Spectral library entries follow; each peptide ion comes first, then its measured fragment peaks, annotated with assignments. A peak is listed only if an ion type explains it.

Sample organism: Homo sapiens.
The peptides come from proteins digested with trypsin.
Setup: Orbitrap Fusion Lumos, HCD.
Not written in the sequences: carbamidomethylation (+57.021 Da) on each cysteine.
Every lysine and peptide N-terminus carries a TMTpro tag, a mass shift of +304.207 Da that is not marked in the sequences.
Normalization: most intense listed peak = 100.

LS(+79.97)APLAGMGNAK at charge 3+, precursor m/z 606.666
161.074 8 int GM-CO
172.071 6 int GN
189.069 8 int GM
305.214 7 intact tag
418.298 12 b1
451.319 77 y1
487.319 14 b2-H3PO4
522.357 47 y2
558.357 100 b3-H3PO4
619.373 6 y3-NH3
636.399 26 y3
656.333 47 b3
676.394 31 y4-NH3
693.420 58 y4
768.492 27 b5-H3PO4
824.461 6 y5
839.529 19 b6-H3PO4
864.455 12 y6-NH3
866.469 18 b5
881.482 17 y6
896.551 34 b7-H3PO4
937.505 11 b6
952.519 8 y7
994.527 29 b7
Estimated confidence: almost certain

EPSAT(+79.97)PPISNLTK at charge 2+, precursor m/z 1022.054
305.214 7 intact tag
406.262 7 a1
434.257 48 b1
451.320 16 y1
552.367 9 y2
587.361 10 y8 2+
618.341 5 b3
661.384 3 a4
665.451 4 y3
689.378 7 b4
756.440 11 y12-H3PO4 2+
772.415 69 b5-H3PO4
779.494 5 y4
866.525 11 y5
973.059 50 precursor-H3PO4 2+
979.609 3 y6
1076.661 10 y7
1079.602 3 b8-H3PO4
1155.703 9 y8-H2O
1156.687 4 y8-NH3
1173.713 100 y8
1256.750 9 y9-H3PO4
1327.790 3 y10-H3PO4
1511.870 16 y12-H3PO4
1609.850 3 y12
Estimated confidence: almost certain

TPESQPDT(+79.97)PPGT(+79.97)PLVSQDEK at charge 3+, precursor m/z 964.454
183.148 12 int PL-CO
211.143 14 int PL
305.213 12 intact tag
406.261 66 b1
451.319 27 y1
580.361 30 y2
632.356 20 b3
695.388 25 y3
719.388 19 b4
777.427 34 y12-H3PO4 2+
777.929 41 y12-H3PO4 2+ 13C
819.449 27 a5
823.446 15 y4
829.436 26 b5-H2O
847.446 100 b5
910.478 83 y5
1009.546 24 y6
1059.526 20 b7
1142.562 61 b8-H3PO4
1219.683 46 y8
1220.686 47 y8 13C
Estimated confidence: almost certain

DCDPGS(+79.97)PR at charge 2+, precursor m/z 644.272
175.118 7 y1
254.160 2 y2-H2O
255.144 2 y2-NH3
272.171 42 y2
305.214 2 intact tag
341.192 2 y3-H3PO4
420.240 6 b1
495.266 100 y5-H3PO4
580.272 3 b2
593.243 9 y5
595.282 74 precursor-H3PO4 2+
635.269 2 precursor-H2O 2+
677.287 2 b3-H2O
695.297 85 b3
770.323 5 y7-H3PO4
849.367 2 b5
918.392 22 b6-H3PO4
Estimated confidence: almost certain

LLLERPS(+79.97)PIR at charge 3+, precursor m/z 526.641
175.119 12 y1
354.218 2 y6-H3PO4 2+
385.255 16 y3
418.298 4 b1
465.308 10 b5 2+
493.982 100 precursor-H3PO4 3+
513.835 2 b6 2+
520.637 2 precursor-H2O 3+
531.382 6 b2
548.345 22 b7-H3PO4 2+
551.328 10 y5-H3PO4
644.465 3 b3
653.412 4 b9-H3PO4 2+
702.401 2 b9 2+
773.506 3 b4
912.581 2 b5-NH3
Estimated confidence: almost certain

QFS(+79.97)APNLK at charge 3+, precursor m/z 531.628
120.081 6 Imm-F
184.108 7 int PN-CO
212.103 31 int PN
305.214 9 intact tag
325.185 20 int PNL
379.740 20 y4-NH3 2+
388.253 24 y4 2+
405.278 3 a1
433.273 30 b1
451.320 78 y1
564.404 40 y2
580.341 9 b2
649.362 19 b3-H3PO4
661.420 18 y3-NH3
678.446 34 y3
720.399 100 b4-H3PO4
758.472 22 y4-NH3
775.499 27 y4
931.494 15 b6-H3PO4
Estimated confidence: almost certain